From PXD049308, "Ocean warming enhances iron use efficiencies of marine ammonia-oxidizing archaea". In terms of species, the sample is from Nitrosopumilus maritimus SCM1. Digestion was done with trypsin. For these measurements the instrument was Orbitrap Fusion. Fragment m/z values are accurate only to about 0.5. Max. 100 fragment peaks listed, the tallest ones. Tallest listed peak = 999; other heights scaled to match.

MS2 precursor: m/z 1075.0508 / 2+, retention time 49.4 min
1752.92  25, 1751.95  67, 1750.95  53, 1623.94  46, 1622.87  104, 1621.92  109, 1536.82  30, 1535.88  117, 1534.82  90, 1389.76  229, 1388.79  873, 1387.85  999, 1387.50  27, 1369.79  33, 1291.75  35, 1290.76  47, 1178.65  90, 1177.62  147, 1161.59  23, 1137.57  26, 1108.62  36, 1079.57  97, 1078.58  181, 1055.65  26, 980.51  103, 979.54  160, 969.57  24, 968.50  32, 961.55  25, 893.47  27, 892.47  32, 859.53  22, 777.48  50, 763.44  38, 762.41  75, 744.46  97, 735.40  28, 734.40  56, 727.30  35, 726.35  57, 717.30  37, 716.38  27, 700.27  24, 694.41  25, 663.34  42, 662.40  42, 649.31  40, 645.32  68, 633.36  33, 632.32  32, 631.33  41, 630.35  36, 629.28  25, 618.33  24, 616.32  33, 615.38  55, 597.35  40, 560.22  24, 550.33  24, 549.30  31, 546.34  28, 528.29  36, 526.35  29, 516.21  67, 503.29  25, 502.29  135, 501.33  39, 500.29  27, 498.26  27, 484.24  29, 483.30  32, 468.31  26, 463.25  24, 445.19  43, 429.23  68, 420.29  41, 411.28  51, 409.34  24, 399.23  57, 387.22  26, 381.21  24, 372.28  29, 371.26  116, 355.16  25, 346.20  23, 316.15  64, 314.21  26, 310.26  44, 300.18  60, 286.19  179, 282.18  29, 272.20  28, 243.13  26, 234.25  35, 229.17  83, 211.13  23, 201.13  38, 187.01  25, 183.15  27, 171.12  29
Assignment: VEGIESFPIVVSDDIESVSK, probability 99%
Mass error: +1.5 ppm
Intensity explained: 65%
Bonds covered: 16 of 19
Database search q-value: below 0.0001
Precursor neutral mass: 2148.087 Da
Residues the ladder does not order: V1-E2, S17-V18, S19-K20
Peak labels: a2 at 201.13, b2-H2O at 211.13, b2 at 229.17, y2 at 234.25, b3 at 286.19, y3-NH3 at 316.15, a4 at 371.26, b4-H2O at 381.21, b4 at 399.23, y4 at 420.29, a5 at 500.29, b5 at 528.29, y5 at 549.30, b6-H2O at 597.35, b6 at 615.38, y6 at 662.40, y13^2 at 694.41, a7 at 734.40, b7-H2O at 744.46, b7 at 762.41, b7 M+1 at 763.44, y7 at 777.48, b8 at 859.53, y8 at 892.47, y9 at 979.54, y9 M+1 at 980.51, y10 at 1078.58, y10 M+1 at 1079.57, y11 at 1177.62, y11 M+1 at 1178.65, y12 at 1290.76, y12 M+1 at 1291.75, y13-H2O at 1369.79, y13 at 1387.85, y13 M+1 at 1388.79, y14 at 1534.82, y15 at 1621.92, y15 M+1 at 1622.87, y16 at 1750.95, y16 M+1 at 1751.95